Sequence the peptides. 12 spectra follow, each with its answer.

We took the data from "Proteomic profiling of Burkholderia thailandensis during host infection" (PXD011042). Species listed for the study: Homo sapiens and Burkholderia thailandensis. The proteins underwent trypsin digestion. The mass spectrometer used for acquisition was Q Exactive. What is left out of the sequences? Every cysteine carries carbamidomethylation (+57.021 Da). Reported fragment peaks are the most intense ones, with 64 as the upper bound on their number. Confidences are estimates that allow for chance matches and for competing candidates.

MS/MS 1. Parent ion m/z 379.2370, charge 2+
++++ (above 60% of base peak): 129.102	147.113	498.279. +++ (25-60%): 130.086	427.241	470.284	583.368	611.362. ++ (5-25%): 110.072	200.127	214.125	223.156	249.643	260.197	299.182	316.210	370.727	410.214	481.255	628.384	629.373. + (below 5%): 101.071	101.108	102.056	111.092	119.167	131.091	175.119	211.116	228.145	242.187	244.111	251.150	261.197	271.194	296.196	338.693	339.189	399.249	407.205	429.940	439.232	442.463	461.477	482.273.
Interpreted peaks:
147.11	y1 +K
260.20	y2 +L
228.15	b2 +RA
299.18	b3 +A
427.24	b4 +Q
214.13	b4^2+
498.28	b5 +A
249.64	b5^2+
611.36	b6 +L
129.10	y1-18
130.09	y1-17
242.19	y2-18
211.12	b2-17
410.21	b4-17
481.26	b5-17
399.25	a4
470.28	a5
583.37	a6
370.73	parent-17^2+
101.07	Q immonium
101.11	K immonium
131.09	y1-17 isotope
Possible peptides:
  RAAQALK	98%
Precursor mass error: -1.5 ppm
Matched intensity: 86%

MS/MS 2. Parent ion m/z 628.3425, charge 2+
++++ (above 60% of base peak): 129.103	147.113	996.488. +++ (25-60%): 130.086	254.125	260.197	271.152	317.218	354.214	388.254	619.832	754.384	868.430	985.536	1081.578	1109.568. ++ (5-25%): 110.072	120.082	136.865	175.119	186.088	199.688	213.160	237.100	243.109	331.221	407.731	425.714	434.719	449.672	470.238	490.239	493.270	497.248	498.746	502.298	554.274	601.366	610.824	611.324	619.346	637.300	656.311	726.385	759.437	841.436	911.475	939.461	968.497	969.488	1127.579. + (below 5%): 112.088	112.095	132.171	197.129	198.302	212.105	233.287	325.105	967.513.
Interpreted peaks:
147.11	y1 +K
260.20	y2 +L
317.22	y3 +G
388.25	y4 +A
502.30	y5 +N
601.37	y6 +V
759.44	y8 +GT
985.54	y10 +PE
493.27	y10^2+
271.15	b2 +NR
497.25	b4 +PE
554.27	b5 +G
754.38	b7 +TV
868.43	b8 +N
434.72	b8^2+
939.46	b9 +A
470.24	b9^2+
996.49	b10 +G
498.75	b10^2+
1109.57	b11 +L
129.10	y1-18
130.09	y1-17
967.51	y10-18
968.50	y10-17
254.13	b2-17
637.30	b6-18
425.71	b8-18^2+
490.24	b10-17^2+
726.39	a7
911.48	a9
1081.58	a11
619.35	parent-18^2+
619.83	parent-17^2+
186.09	int NA
243.11	int NAG
112.09	R-17 immonium
Possible peptides:
  NRPEGTVNAGLK	99%
Precursor mass error: +1.9 ppm
Matched intensity: 84%

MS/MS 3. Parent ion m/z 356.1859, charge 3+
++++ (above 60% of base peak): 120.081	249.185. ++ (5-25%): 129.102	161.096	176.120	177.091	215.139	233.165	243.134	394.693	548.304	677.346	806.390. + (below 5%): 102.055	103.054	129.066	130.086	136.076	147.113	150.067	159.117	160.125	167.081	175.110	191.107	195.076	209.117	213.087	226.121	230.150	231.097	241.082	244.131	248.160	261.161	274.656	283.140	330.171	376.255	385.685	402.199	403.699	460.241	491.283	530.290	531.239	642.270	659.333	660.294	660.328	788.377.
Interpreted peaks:
147.11	y1 +K
248.16	y2 +T
376.26	y3 +K
491.28	y4 +D
548.30	y5 +G
274.66	y5^2+
677.35	y6 +E
806.39	y7 +E
403.70	y7^2+
460.24	y8^2+ +L
261.16	b2 +FL
129.10	y1-18
130.09	y1-17
230.15	y2-18
530.29	y5-18
659.33	y6-18
330.17	y6-18^2+
788.38	y7-18
394.69	y7-18^2+
233.17	a2
215.14	int LE-28
243.13	int LE
244.13	int DK
402.20	int GDKT
102.06	E immonium
120.08	F immonium
Possible peptides:
  FLEEGDKTK	99%
Precursor mass error: +1.5 ppm
Matched intensity: 55%

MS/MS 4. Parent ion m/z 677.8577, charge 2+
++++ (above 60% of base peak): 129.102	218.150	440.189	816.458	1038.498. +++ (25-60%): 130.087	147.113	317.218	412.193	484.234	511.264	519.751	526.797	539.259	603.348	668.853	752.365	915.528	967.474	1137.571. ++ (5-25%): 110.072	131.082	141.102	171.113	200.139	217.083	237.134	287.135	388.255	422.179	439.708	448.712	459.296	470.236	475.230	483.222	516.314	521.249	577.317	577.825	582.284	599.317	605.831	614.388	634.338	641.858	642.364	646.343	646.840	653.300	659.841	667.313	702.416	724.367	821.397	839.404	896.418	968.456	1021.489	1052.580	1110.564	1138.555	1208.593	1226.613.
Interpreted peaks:
147.11	y1 +K
218.15	y2 +A
317.22	y3 +V
388.26	y4 +A
459.30	y5 +A
516.31	y6 +G
603.35	y7 +S
702.42	y8 +V
816.46	y9 +N
915.53	y10 +V
1052.58	y11 +H
526.80	y11^2+
577.32	y12^2+ +T
605.83	y13^2+ +G
634.34	y14^2+ +G
440.19	b5
539.26	b6 +V
653.30	b7 +N
752.37	b8 +V
839.40	b9 +S
896.42	b10 +G
448.71	b10^2+
484.23	b11^2+ +A
1038.50	b12 +A
519.75	b12^2+
1137.57	b13 +V
1208.59	b14 +A
129.10	y1-18
130.09	y1-17
200.14	y2-18
422.18	b5-18
521.25	b6-18
821.40	b9-18
439.71	b10-18^2+
475.23	b11-18^2+
412.19	a5
511.26	a6
668.85	parent-18^2+
171.11	int AV
237.13	int HV
287.14	int SGAA
110.07	H immonium
Possible peptides:
  SGGTHVNVSGAAVAK	99%
Precursor mass error: +0.6 ppm
Matched intensity: 84%

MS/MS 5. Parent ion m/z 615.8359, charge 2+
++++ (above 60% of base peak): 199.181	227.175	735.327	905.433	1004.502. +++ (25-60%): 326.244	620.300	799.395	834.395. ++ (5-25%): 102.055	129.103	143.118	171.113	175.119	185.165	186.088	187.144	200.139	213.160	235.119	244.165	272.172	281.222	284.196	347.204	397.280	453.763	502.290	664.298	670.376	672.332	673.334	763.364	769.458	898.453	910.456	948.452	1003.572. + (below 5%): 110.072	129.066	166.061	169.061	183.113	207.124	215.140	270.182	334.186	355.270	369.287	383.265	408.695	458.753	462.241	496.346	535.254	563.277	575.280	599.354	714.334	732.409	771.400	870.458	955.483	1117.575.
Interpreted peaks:
175.12	y1 +R
347.20	y3 +TA
563.28	y5 +SE
620.30	y6 +G
735.33	y7 +D
834.40	y8 +V
905.43	y9 +A
1004.50	y10 +V
1117.58	y11 +L
227.18	b2 +IL
326.24	b3 +V
397.28	b4 +A
496.35	b5 +V
408.70	y8-18^2+
199.18	a2
369.29	a4
143.12	int VA-28
171.11	int VA
185.17	int LV-28
213.16	int LV
270.18	int VAV
284.20	int LVA
383.27	int LVAV
102.06	E immonium
Possible peptides:
  ILVAVDGSETAR	99%
Precursor mass error: -3.5 ppm
Matched intensity: 66%

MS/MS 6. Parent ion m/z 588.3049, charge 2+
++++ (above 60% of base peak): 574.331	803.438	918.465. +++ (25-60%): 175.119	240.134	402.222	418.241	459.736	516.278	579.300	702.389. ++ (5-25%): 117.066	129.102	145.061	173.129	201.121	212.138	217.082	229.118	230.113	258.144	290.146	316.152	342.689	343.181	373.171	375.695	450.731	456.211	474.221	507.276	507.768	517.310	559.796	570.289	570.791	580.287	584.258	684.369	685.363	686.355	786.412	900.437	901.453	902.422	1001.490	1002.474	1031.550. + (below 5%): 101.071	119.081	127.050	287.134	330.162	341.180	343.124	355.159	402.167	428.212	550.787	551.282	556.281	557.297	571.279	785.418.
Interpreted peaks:
175.12	y1 +R
290.15	y2 +D
418.24	y3 +K
517.31	y4 +V
574.33	y5 +G
702.39	y6 +Q
803.44	y7 +T
402.22	y7^2+
918.47	y8 +D
459.74	y8^2+
1031.55	y9 +L
516.28	y9^2+
559.80	y10^2+ +S
145.06	b2 +GS
258.14	b3 +L
373.17	b4 +D
474.22	b5 +T
1001.49	b10
685.36	y6-17
342.69	y6-18^2+
343.18	y6-17^2+
786.41	y7-17
450.73	y8-18^2+
507.28	y9-18^2+
507.77	y9-17^2+
550.79	y10-18^2+
551.28	y10-17^2+
127.05	b2-18
240.13	b3-18
355.16	b4-18
456.21	b5-18
117.07	a2
579.30	parent-18^2+
217.08	int DT
229.12	int LD
230.11	int TQ
287.13	int TQG
316.15	int SLD
101.07	Q immonium
Possible peptides:
  GSLDTQGVKDR	99%
Precursor mass error: +0.9 ppm
Matched intensity: 86%

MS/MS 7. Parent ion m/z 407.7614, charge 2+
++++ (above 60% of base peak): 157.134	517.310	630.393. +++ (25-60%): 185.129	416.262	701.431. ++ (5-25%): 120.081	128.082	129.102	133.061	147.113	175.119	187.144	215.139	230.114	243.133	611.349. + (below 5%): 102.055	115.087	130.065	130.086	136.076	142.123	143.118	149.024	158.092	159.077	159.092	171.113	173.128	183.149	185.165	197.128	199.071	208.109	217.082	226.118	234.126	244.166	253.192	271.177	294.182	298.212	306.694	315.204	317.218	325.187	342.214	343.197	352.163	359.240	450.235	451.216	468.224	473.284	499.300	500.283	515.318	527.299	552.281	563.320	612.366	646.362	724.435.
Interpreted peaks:
175.12	y1 +R
359.24	y3 +AI
416.26	y4 +G
517.31	y5 +T
630.39	y6 +I
701.43	y7 +A
185.13	b2 +LA
298.21	b3 +I
158.09	y1-17
271.18	y2-17
342.21	y3-17
499.30	y5-18
500.28	y5-17
306.69	y6-18^2+
157.13	a2
159.08	int TG
187.14	int IT-28
197.13	int IT-18
215.14	int IT
230.11	int TGA
343.20	int AITG
Possible peptides:
  LAITGAIR	99%
Precursor mass error: +1.2 ppm
Matched intensity: 73%

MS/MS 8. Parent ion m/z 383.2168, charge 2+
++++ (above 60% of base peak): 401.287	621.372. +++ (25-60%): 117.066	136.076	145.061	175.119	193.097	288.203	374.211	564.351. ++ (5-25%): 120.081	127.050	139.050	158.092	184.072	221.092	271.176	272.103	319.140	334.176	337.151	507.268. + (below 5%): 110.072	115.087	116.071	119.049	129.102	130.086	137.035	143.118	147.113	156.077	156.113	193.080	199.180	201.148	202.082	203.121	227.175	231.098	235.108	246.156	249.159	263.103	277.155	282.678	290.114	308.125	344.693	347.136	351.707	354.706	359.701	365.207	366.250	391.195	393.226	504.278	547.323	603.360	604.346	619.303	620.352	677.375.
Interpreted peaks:
175.12	y1 +R
288.20	y2 +L
401.29	y3 +L
564.35	y4 +Y
282.68	y4^2+
621.37	y5 +G
354.71	y6^2+ +S
145.06	b2 +GS
202.08	b3 +G
158.09	y1-17
271.18	y2-17
547.32	y4-17
604.35	y5-17
127.05	b2-18
184.07	b3-18
347.14	b4-18
117.07	a2
374.21	parent-18^2+
193.10	int GY-28
199.18	int LL-28
221.09	int GY
227.18	int LL
249.16	int YL-28
277.16	int YL
290.11	int SGY-18
308.13	int SGY
334.18	int GYL
136.08	Y immonium
Possible peptides:
  GSGYLLR	99%
Precursor mass error: +1.3 ppm
Matched intensity: 83%

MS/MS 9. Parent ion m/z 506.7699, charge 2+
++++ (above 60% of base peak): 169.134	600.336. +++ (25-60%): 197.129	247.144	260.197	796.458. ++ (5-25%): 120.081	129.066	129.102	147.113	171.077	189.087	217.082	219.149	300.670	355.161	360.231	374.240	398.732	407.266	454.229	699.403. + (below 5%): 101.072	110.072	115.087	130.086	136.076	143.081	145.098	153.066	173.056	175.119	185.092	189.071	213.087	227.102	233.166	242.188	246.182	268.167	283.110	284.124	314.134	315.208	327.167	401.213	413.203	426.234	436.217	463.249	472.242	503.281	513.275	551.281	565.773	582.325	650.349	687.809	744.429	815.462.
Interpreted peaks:
147.11	y1 +K
246.18	y2 +V
374.24	y4 +GA
503.28	y5 +E
600.34	y6 +P
300.67	y6^2+
699.40	y7 +V
796.46	y8 +P
398.73	y8^2+
217.08	b2 +TD
314.13	b3 +P
413.20	b4 +V
129.10	y1-18
130.09	y1-17
582.33	y6-18
189.09	a2
101.07	int GA-28
129.07	int GA
169.13	int PV-28
185.09	int DP-28
197.13	int PV
213.09	int DP
227.10	int PE
284.12	int PEG
355.16	int PEGA
454.23	int PEGAV
551.28	int PVPEGA
Possible peptides:
  TDPVPEGAVK	99%
Precursor mass error: +1.6 ppm
Matched intensity: 66%

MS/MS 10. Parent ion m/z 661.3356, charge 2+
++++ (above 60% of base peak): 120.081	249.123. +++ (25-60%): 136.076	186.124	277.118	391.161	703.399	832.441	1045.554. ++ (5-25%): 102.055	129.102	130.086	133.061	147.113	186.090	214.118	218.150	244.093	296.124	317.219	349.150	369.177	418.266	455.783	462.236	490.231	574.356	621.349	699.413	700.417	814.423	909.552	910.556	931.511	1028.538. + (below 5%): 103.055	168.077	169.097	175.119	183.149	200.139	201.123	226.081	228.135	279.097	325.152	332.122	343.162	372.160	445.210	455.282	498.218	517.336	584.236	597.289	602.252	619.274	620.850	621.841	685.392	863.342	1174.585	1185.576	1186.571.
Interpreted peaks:
147.11	y1 +K
218.15	y2 +A
317.22	y3 +V
418.27	y4 +T
517.34	y5 +V
574.36	y6 +G
703.40	y7 +E
832.44	y8 +E
931.51	y9 +V
1045.55	y10 +N
1174.59	y11 +E
277.12	b2 +FE
391.16	b3 +N
490.23	b4 +V
619.27	b5 +E
129.10	y1-18
130.09	y1-17
200.14	y2-18
201.12	y2-17
685.39	y7-18
602.25	b5-17
249.12	a2
462.24	a4
186.12	int NV-28
214.12	int NV
226.08	int EN-18
244.09	int EN
325.15	int ENV-18
343.16	int ENV
102.06	E immonium
120.08	F immonium
Possible peptides:
  FENVEEGVTVAK	99%
Precursor mass error: +0.4 ppm
Matched intensity: 70%

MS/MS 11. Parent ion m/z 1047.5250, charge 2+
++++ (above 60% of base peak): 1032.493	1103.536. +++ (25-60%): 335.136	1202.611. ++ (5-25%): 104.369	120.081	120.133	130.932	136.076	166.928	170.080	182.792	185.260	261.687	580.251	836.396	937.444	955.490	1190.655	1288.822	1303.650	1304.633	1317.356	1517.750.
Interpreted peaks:
1032.49	y9
1103.54	y10 +A
1202.61	y11 +V
1303.65	y12 +T
335.14	b3 +GYN
136.08	Y immonium
Possible peptides:
  GYNIETLTVAPTEDQSLSR	90%
Precursor mass error: +3.7 ppm
Matched intensity: 50%

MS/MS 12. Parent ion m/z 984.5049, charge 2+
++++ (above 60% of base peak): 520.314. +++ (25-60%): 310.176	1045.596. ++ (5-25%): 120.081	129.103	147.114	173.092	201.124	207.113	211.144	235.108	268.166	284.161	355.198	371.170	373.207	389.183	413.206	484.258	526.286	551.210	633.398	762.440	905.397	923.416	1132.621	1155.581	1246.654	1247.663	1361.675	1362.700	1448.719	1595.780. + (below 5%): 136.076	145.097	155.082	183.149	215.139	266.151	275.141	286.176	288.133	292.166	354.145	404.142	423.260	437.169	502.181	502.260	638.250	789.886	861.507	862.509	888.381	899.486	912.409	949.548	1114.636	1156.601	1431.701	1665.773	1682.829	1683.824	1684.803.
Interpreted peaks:
147.11	y1 +K
310.18	y2 +Y
423.26	y3 +I
520.31	y4 +P
633.40	y5 +L
762.44	y6 +E
861.51	y7 +V
1045.60	y9 +PS
1132.62	y10 +S
1246.65	y11 +N
1361.68	y12 +D
1595.78	y14 +FS
1682.83	y15 +S
173.09	b2 +AT
286.18	b3 +L
373.21	b4 +S
923.42	b9
129.10	y1-18
292.17	y2-18
1431.70	y13-17
789.89	y14-17^2+
1665.77	y15-17
155.08	b2-18
268.17	b3-18
355.20	b4-18
502.26	b5-18
905.40	b9-18
145.10	a2
183.15	int LP-28
201.12	int LS
207.11	int SF-28
211.14	int LP
215.14	int TL
235.11	int SF
266.15	int PSV-18
284.16	int PSV
404.14	int SDNS
413.21	int PSVE
437.17	int SFSD
526.29	int PSVEL
120.08	F immonium
136.08	Y immonium
1247.66	y11 isotope
1683.82	y15 isotope
Possible peptides:
  ATLSFSDNSPSVELPIYK	99%
Precursor mass error: +3.3 ppm
Matched intensity: 81%